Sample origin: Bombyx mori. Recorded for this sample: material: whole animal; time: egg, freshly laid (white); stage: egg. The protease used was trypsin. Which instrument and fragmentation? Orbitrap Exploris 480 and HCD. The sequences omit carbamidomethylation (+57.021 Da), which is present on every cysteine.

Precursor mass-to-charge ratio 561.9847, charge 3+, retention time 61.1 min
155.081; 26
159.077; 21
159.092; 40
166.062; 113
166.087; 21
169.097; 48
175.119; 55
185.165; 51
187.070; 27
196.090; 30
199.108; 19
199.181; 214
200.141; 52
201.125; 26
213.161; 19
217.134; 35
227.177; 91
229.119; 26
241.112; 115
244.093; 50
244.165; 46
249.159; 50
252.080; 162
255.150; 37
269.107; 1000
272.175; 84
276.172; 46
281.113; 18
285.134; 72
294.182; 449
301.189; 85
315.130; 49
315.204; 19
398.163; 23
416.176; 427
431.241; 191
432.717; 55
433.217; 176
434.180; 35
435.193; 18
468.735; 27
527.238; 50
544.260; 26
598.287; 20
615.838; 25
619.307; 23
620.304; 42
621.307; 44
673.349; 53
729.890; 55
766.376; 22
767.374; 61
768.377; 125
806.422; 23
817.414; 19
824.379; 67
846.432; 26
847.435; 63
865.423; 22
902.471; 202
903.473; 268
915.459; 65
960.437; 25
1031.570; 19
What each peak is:
175.119 → y1
902.471 → y9
227.177 → b2
199.181 → a2
Candidate sequences: {"LLLDAGAKPTATNSVGR": "60%", "none of these": "40%"}
Measured neutral mass: 1682.932 Da